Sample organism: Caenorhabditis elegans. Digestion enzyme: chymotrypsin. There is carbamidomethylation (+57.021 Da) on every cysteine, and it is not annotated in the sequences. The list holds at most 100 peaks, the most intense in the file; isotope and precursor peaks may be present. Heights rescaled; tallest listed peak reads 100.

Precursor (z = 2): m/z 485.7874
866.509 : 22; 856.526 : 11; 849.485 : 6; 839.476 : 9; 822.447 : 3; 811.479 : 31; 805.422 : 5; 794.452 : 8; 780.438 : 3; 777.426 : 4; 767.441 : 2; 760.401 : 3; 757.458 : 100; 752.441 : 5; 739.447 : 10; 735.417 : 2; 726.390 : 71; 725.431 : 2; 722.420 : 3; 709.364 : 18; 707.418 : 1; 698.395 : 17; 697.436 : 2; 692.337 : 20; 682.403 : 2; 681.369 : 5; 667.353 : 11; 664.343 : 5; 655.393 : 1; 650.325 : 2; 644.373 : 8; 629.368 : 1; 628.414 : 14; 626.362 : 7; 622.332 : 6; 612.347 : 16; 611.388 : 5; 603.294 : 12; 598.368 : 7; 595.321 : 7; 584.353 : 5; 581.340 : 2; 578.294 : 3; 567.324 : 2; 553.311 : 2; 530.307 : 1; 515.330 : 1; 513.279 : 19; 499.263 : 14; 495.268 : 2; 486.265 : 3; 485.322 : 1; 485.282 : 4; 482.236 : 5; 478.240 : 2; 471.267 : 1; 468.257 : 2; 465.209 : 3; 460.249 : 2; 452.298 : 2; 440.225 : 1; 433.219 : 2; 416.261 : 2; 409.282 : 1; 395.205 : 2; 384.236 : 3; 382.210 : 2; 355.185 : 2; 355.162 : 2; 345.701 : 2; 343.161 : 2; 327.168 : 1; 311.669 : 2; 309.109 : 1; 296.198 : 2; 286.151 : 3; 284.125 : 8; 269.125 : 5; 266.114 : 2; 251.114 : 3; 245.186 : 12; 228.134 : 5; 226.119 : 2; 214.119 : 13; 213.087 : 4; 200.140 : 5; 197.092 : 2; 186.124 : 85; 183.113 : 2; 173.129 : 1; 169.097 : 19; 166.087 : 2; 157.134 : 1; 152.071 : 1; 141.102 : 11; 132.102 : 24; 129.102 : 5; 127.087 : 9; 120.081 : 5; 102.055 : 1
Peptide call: NVERLNLL, very strong
Chemical formula: C42H75N13O13
Precursor mass error: -0.5 ppm
Share of listed intensity explained: 64%
Bonds covered: 7 of 7
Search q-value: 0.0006
Protein match: Large ribosomal subunit protein uL4 (rpl-4, O02056)
Measured neutral mass: 969.560 Da
Termini: one end was not made by the enzyme
Order taken from the database: none
Fragment assignments: 102.055 imm. E, 132.102 y1+, 186.124 a2+, 197.092 b2-NH3+, 200.140 internal-LN-CO, 214.119 b2+, 228.134 internal-LN, 245.186 y2+, 286.151 internal-ER, 343.161 b3+, 355.185 b6-NH3++, 384.236 internal-RLN, 471.267 a4+, 482.236 b4-NH3+, 499.263 b4+, 513.279 internal-ERLN, 584.353 a5+, 595.321 b5-NH3+, 611.388 y5-NH3+, 612.347 b5+, 628.414 y5+, 698.395 a6+, 709.364 b6-NH3+, 726.390 b6+, 739.447 y6-H2O+, 757.458 y6+, 811.479 a7+, 822.447 b7-NH3+, 839.476 b7+, 856.526 y7+